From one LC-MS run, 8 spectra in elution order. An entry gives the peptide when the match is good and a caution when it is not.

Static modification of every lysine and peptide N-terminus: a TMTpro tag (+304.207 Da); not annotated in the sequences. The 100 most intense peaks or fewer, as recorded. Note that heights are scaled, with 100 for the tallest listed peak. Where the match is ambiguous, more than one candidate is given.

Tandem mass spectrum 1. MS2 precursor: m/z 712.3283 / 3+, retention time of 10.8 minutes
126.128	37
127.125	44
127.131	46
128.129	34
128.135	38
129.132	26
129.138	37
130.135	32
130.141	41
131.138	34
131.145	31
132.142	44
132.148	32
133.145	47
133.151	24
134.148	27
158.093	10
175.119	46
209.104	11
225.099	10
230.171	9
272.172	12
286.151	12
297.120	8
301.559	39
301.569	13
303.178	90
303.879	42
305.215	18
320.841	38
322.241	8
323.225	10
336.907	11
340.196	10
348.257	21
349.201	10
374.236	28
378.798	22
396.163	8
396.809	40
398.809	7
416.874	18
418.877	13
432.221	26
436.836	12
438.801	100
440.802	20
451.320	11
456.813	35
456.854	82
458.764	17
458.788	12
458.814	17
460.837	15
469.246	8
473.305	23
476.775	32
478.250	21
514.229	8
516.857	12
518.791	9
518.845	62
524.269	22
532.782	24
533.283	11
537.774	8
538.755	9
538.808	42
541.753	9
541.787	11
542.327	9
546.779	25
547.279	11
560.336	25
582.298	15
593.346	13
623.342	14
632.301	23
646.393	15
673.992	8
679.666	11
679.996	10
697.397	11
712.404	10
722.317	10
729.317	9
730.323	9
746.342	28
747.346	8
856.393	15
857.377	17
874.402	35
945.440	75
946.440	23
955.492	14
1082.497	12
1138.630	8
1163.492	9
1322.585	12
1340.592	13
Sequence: SVS[+79.9663]HGSNHAQNAEEQR (fairly confident, 85%); or SVSHGS[+79.9663]NHAQNAEEQR (doubtful, 10%)
Same sequence; the site is what is uncertain.
Monoisotopic mass: 2133.9514 Da; Bonds covered: 9 of 15; From protein: Protein PRRC2C (Prrc2c, Q3TLH4)
Peak annotations for the first candidate: 303.178 [y2], 945.440 [y8], 133.145 [reporter ion], 127.131 [reporter ion], 175.119 [y1], 127.125 [reporter ion], 132.142 [reporter ion], 130.141 [reporter ion], 128.135 [reporter ion], 126.128 [reporter ion], 129.138 [reporter ion], 874.402 [y7], 128.129 [reporter ion], 131.138 [reporter ion], 130.135 [reporter ion], 132.148 [reporter ion], 131.145 [reporter ion], 746.342 [y6], 134.148 [reporter ion], 129.132 [reporter ion], 432.221 [y3], 560.336 [b3-98], 546.779 [b8-98^2+], 133.151 [reporter ion], 473.305 [b2-18], 946.440 [y8 isotope], 632.301 [y5], 478.250 [b7-98^2+], 305.215 [tag ion], 857.377 [y7-17], 856.393 [y7-18], 582.298 [b9-98^2+], 955.492 [b7-98], 1340.592 [y12], 1082.497 [y9], 1322.585 [y12-18], 286.151 [y2-17], 679.666 [precursor-98^3+], 547.279 [b8-98^2+ isotope], 697.397 [b4-98], 349.201 [b4-98^2+], 679.996 [precursor-98^3+ isotope], 158.093 [y1-17], 730.323 [y13-18^2+], 541.753 [y9^2+], 729.317 [y6-17], 747.346 [y6 isotope], 396.163 [internal HGSN]

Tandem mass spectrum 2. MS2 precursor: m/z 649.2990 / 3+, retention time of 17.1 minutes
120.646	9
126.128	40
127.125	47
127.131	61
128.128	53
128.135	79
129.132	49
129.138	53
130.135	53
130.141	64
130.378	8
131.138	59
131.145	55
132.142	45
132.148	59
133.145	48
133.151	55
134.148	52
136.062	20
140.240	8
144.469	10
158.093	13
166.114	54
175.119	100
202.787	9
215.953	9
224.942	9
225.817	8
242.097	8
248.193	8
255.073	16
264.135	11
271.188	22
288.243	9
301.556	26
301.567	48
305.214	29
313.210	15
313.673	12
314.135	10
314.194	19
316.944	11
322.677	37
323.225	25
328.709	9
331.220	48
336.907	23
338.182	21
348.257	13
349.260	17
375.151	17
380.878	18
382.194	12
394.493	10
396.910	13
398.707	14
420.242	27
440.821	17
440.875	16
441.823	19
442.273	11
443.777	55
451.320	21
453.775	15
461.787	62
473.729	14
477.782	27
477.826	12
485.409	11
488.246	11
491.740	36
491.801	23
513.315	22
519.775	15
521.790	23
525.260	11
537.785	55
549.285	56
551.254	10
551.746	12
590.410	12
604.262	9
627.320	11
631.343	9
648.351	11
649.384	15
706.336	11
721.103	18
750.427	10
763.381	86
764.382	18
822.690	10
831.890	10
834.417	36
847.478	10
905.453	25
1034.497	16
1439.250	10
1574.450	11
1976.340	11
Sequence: DEVDAAEST[+79.9663]PTDRR (leaning, 75%); or DEVDAAES[+79.9663]TPTDRR (doubtful, 20%)
Same sequence; the site is what is uncertain.
From protein: Band 4.1-like protein 3 (Epb41l3, Q9WV92)
Peak annotations for the first candidate: 175.119 [y1], 763.381 [b4], 128.135 [reporter ion], 130.141 [reporter ion], 127.131 [reporter ion], 132.148 [reporter ion], 131.138 [reporter ion], 549.285 [b2], 131.145 [reporter ion], 133.151 [reporter ion], 166.114 [y2^2+], 129.138 [reporter ion], 130.135 [reporter ion], 128.128 [reporter ion], 134.148 [reporter ion], 129.132 [reporter ion], 331.220 [y2], 133.145 [reporter ion], 127.125 [reporter ion], 132.142 [reporter ion], 126.128 [reporter ion], 322.677 [y5^2+], 834.417 [b5], 305.214 [tag ion], 420.242 [b1], 905.453 [b6], 314.194 [y2-17], 764.382 [b4 isotope], 1034.497 [b7], 313.210 [y2-18], 158.093 [y1-17], 313.673 [y5-18^2+], 627.320 [y5-17], 314.135 [internal PTD]

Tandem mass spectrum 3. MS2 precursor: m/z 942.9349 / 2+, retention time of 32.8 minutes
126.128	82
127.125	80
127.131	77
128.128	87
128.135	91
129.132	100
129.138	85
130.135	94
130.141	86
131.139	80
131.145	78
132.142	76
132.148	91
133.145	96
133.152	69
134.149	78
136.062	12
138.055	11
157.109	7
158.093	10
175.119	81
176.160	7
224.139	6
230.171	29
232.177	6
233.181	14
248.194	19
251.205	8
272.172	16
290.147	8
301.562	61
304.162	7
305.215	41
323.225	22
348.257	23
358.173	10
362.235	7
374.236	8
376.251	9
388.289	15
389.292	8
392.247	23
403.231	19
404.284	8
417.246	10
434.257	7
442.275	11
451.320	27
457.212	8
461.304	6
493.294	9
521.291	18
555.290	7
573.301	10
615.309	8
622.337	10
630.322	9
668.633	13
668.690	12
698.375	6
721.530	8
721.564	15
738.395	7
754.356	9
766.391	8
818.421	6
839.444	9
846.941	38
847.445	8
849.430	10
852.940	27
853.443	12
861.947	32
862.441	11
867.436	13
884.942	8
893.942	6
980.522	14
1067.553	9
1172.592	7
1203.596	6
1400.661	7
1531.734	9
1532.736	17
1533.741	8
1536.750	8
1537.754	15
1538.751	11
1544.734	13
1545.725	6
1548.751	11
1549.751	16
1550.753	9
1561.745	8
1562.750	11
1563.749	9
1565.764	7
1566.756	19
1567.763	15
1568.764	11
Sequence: SETGSTISM[+15.9949]SS[+79.9663]LER (leaning, 70%); or SETGSTISM[+15.9949]S[+79.9663]SLER (doubtful, 30%)
Same sequence; the site is what is uncertain.
Peak annotations for the first candidate: 129.132 [reporter ion], 133.145 [reporter ion], 130.135 [reporter ion], 128.135 [reporter ion], 132.148 [reporter ion], 128.128 [reporter ion], 130.141 [reporter ion], 129.138 [reporter ion], 126.128 [reporter ion], 175.119 [y1], 131.139 [reporter ion], 127.125 [reporter ion], 131.145 [reporter ion], 134.149 [reporter ion], 127.131 [reporter ion], 132.142 [reporter ion], 133.152 [reporter ion], 305.215 [tag ion], 392.247 [b1], 521.291 [b2], 980.522 [b7], 867.436 [b6], 849.430 [b6-18], 417.246 [y3], 573.301 [y5-98], 158.093 [y1-17], 622.337 [b3], 493.294 [a2], 839.444 [a6], 1067.553 [b8], 766.391 [b5], 738.395 [a5], 304.162 [y2], 157.109 [y1-18], 893.942 [precursor-98^2+]

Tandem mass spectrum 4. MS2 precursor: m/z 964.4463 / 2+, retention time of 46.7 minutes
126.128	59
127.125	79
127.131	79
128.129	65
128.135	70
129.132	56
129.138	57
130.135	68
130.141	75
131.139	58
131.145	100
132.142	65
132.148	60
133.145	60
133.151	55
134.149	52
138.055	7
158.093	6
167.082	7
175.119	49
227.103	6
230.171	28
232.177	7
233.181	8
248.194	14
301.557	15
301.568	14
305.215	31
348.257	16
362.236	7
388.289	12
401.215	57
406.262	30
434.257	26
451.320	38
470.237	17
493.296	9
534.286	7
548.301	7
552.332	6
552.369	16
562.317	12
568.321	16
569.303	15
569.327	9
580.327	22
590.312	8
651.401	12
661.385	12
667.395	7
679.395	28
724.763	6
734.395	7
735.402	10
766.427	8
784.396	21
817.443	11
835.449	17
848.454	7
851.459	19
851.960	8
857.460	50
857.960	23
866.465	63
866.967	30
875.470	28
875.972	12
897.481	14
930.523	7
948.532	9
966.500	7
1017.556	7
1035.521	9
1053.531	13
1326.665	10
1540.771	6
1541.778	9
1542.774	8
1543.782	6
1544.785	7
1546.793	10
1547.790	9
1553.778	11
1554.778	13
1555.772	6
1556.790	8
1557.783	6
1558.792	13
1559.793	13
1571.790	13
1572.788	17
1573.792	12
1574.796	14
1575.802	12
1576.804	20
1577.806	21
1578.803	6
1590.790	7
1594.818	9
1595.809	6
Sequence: TSSVSS[+79.9663]ISQVS[+79.9663]PER (confident, 98%)
Monoisotopic mass: 1926.8662 Da; Bonds covered: 7 of 13; From protein: Phosphatidylinositol 4-kinase alpha (Pi4ka, E9Q3L2)
Peak annotations: 131.145 [reporter ion], 127.131 [reporter ion], 127.125 [reporter ion], 130.141 [reporter ion], 128.135 [reporter ion], 130.135 [reporter ion], 132.142 [reporter ion], 128.129 [reporter ion], 133.145 [reporter ion], 132.148 [reporter ion], 126.128 [reporter ion], 131.139 [reporter ion], 129.138 [reporter ion], 401.215 [y3], 129.132 [reporter ion], 133.151 [reporter ion], 134.149 [reporter ion], 175.119 [y1], 305.215 [tag ion], 406.262 [b1], 679.395 [b4], 580.327 [b3], 784.396 [y7-98], 835.449 [b6-98], 470.237 [y4-98], 569.303 [y5-98], 897.481 [y8-98], 651.401 [a4], 661.385 [b4-18], 562.317 [b3-18], 493.296 [b2], 948.532 [b7-98], 766.427 [b5], 552.332 [a3], 158.093 [y1-17]

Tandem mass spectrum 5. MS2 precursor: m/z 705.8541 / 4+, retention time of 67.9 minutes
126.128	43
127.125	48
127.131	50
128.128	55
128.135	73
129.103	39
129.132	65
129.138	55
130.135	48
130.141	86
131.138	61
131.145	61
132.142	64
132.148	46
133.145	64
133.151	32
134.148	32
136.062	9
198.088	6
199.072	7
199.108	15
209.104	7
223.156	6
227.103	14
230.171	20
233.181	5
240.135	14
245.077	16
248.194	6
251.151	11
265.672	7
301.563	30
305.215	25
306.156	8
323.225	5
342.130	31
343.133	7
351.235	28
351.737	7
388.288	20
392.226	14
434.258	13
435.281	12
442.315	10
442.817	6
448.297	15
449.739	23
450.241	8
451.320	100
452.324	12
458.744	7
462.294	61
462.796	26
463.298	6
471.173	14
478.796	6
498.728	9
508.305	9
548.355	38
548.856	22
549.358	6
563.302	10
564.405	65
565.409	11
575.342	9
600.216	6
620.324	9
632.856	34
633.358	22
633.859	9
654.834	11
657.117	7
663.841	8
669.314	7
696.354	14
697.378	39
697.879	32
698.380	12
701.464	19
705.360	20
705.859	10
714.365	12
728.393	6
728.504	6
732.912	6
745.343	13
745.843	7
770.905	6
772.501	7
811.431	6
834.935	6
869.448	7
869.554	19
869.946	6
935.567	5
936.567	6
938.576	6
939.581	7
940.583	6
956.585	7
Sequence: S[+79.9663]RPSS[+79.9663]DLNNSTLQSPAHLK (doubtful, 35%); or SRPS[+79.9663]S[+79.9663]DLNNSTLQSPAHLK (doubtful, 35%); or S[+79.9663]RPS[+79.9663]SDLNNSTLQSPAHLK (doubtful, 25%)
Same sequence; the site is what is uncertain.
From protein: Serine/threonine-protein kinase MARK1 (Mark1, Q8VHJ5)
Peak annotations for the first candidate: 451.320 [y1], 130.141 [reporter ion], 128.135 [reporter ion], 129.132 [reporter ion], 564.405 [y2], 132.142 [reporter ion], 133.145 [reporter ion], 131.138 [reporter ion], 131.145 [reporter ion], 128.128 [reporter ion], 129.138 [reporter ion], 127.131 [reporter ion], 130.135 [reporter ion], 127.125 [reporter ion], 132.148 [reporter ion], 126.128 [reporter ion], 697.378 [a3], 133.151 [reporter ion], 134.148 [reporter ion], 351.235 [y3^2+], 305.215 [tag ion], 701.464 [y3], 869.554 [y5], 698.380 [a3 isotope], 452.324 [y1 isotope], 435.281 [y5^2+], 565.409 [y2 isotope], 705.859 [precursor^4+], 498.728 [b6-98^2+], 306.156 [internal PAH], 772.501 [y4], 351.737 [y3^2+ isotope], 956.585 [y6], 939.581 [y6-18 isotope], 669.314 [b9-98^2+], 265.672 [b2-98^2+], 940.583 [y6-18 2nd isotope], 938.576 [y6-18], 478.796 [y6^2+]

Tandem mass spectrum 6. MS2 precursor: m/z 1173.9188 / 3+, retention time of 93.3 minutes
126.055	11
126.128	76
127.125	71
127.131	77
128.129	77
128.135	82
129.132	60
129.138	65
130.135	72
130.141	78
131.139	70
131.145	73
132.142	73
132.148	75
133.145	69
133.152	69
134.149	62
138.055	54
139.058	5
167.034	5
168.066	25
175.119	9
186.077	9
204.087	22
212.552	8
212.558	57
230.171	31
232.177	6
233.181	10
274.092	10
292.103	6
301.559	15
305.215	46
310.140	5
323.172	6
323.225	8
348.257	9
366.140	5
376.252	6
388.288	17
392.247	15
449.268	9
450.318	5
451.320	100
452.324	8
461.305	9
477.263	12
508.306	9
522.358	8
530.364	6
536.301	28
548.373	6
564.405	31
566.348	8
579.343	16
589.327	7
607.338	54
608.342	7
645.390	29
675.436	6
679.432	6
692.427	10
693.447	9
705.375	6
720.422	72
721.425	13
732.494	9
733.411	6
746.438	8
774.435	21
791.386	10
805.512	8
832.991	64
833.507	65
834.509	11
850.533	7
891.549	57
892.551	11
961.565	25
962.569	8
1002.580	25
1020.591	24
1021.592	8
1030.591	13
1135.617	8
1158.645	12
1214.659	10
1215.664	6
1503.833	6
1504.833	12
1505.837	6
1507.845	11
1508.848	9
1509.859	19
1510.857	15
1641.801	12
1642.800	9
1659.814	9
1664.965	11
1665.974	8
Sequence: SGSALLQS[+79.9663]QSS[+79.9663]TEDPKDEPTELK (doubtful, 30%); or SGSALLQS[+79.9663]QS[+79.9663]STEDPKDEPTELK (doubtful, 30%); or SGSALLQS[+79.9663]QSST[+79.9663]EDPKDEPTELK (doubtful, 15%); or SGSALLQSQS[+79.9663]S[+79.9663]TEDPKDEPTELK (doubtful, 10%)
Same sequence; the site is what is uncertain.
From protein: E3 ubiquitin-protein ligase BRE1A (Rnf20, Q5DTM8)
Peak annotations for the first candidate: 451.320 [y1], 128.135 [reporter ion], 130.141 [reporter ion], 127.131 [reporter ion], 128.129 [reporter ion], 126.128 [reporter ion], 132.148 [reporter ion], 132.142 [reporter ion], 131.145 [reporter ion], 720.422 [b5], 130.135 [reporter ion], 127.125 [reporter ion], 131.139 [reporter ion], 133.145 [reporter ion], 133.152 [reporter ion], 833.507 [b6], 129.138 [reporter ion], 832.991 [y9^2+], 134.149 [reporter ion], 129.132 [reporter ion], 891.549 [y5], 607.338 [b4], 305.215 [tag ion], 564.405 [y2], 645.390 [internal DPK], 536.301 [b3], 961.565 [b7], 1002.580 [y6-18], 1020.591 [y6], 774.435 [internal EDPK], 579.343 [a4], 392.247 [b1], 721.425 [b5 isotope], 1030.591 [b8-98], 1158.645 [b9-98], 1664.965 [y9], 892.551 [y5 isotope], 834.509 [b6 isotope], 692.427 [a5], 449.268 [b2], 508.306 [a3], 693.447 [y3], 1135.617 [y7], 962.569 [b7 isotope], 452.324 [y1 isotope], 805.512 [a6], 1021.592 [y6 isotope], 1665.974 [y9 isotope], 589.327 [b4-18], 608.342 [b4 isotope], 675.436 [y3-18], 530.364 [internal PK]

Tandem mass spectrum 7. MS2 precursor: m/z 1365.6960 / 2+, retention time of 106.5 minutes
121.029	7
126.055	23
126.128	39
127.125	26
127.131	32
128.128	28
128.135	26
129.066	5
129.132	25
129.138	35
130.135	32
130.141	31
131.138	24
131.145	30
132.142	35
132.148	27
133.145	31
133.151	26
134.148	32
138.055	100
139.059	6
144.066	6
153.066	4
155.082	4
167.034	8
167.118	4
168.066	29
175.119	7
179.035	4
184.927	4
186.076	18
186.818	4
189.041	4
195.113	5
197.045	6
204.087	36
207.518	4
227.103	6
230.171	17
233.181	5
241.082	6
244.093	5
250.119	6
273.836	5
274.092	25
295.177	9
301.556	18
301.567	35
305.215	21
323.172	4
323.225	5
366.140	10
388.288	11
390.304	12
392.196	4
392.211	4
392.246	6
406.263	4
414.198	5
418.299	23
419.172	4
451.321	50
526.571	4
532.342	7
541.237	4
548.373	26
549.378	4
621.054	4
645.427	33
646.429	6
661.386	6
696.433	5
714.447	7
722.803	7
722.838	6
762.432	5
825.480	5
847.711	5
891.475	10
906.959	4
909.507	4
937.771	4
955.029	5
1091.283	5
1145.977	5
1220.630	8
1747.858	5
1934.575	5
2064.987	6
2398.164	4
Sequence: LNETELTDLEAQQES[+79.9663]PPK (confident, 99%)
Monoisotopic mass: 2729.3658 Da; Bonds covered: 9 of 17; From protein: Zinc transporter ZIP10 (Slc39a10, Q6P5F6)
Peak annotations: 451.321 [y1], 126.128 [reporter ion], 129.138 [reporter ion], 132.142 [reporter ion], 645.427 [y3], 134.148 [reporter ion], 130.135 [reporter ion], 127.131 [reporter ion], 133.145 [reporter ion], 130.141 [reporter ion], 131.145 [reporter ion], 128.128 [reporter ion], 132.148 [reporter ion], 128.135 [reporter ion], 127.125 [reporter ion], 133.151 [reporter ion], 548.373 [y2], 129.132 [reporter ion], 131.138 [reporter ion], 418.299 [b1], 305.215 [tag ion], 390.304 [a1], 891.475 [b5], 1220.630 [b8], 532.342 [b2], 714.447 [y4-98], 646.429 [y3 isotope], 661.386 [b3], 762.432 [b4], 549.378 [y2 isotope]

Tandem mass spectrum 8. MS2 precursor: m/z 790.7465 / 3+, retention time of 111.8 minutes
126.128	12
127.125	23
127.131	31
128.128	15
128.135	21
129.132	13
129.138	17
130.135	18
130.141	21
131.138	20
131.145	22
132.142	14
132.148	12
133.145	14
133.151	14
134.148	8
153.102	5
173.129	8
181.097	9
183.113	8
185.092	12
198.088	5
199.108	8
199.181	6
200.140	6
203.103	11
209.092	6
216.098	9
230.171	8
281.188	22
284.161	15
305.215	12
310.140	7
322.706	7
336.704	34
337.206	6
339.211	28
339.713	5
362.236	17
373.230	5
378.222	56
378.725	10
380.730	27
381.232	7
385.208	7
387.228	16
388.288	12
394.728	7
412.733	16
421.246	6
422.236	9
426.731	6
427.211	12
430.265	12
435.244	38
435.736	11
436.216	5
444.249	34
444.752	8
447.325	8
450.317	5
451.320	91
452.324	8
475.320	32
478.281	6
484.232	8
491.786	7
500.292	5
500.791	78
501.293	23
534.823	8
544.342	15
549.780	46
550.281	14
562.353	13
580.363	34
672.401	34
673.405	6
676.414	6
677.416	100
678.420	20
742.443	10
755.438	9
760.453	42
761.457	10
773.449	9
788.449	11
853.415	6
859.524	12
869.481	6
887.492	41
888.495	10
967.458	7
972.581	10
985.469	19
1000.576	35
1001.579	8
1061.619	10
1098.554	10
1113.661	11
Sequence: GIS[+79.9663]QTNLITTVT[+79.9663]PEK (confident, 99%)
Monoisotopic mass: 2369.2142 Da; Bonds covered: 7 of 14
Peak annotations: 677.416 [y3], 451.320 [y1], 760.453 [y4-98], 887.492 [b6-98], 1000.576 [b7-98], 672.401 [b4-98], 580.363 [y2], 475.320 [b2], 127.131 [reporter ion], 339.211 [y3^2+], 380.730 [y4-98^2+], 127.125 [reporter ion], 131.145 [reporter ion], 128.135 [reporter ion], 130.141 [reporter ion], 678.420 [y3 isotope], 131.138 [reporter ion], 985.469 [b6], 130.135 [reporter ion], 362.236 [b1], 129.138 [reporter ion], 544.342 [b3-98], 128.128 [reporter ion], 132.142 [reporter ion], 133.145 [reporter ion], 133.151 [reporter ion], 129.132 [reporter ion], 562.353 [y2-18], 132.148 [reporter ion], 859.524 [y5-98], 430.265 [y5-98^2+], 126.128 [reporter ion], 305.215 [tag ion], 185.092 [internal TT-18], 1113.661 [b8-98], 203.103 [internal TT], 888.495 [b6-98 isotope], 1061.619 [y7-98], 761.457 [y4-98 isotope], 1098.554 [b7], 773.449 [b5-98], 216.098 [internal TN], 1001.579 [b7-98 isotope], 134.148 [reporter ion], 447.325 [a2], 452.324 [y1 isotope], 381.232 [y4-98^2+ isotope], 967.458 [b6-18], 853.415 [b5-18], 673.405 [b4-98 isotope], 198.088 [internal TN-18], 339.713 [y3^2+ isotope]

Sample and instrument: Taxonomy: Mus musculus. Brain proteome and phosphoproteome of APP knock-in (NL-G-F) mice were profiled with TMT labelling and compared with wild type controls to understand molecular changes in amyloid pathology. Brains lysed, digested, labeled with 16 TMT tags and pooled; basic pH RP fractionation, 95% phosphopeptide enrichment and 5% whole proteome; nano-LC 2.5 h (proteome) or 4 h (phospho) gradient on Q Exactive HF. Digested with trypsin. MS instrument: Q Exactive HF | fragmentation: HCD.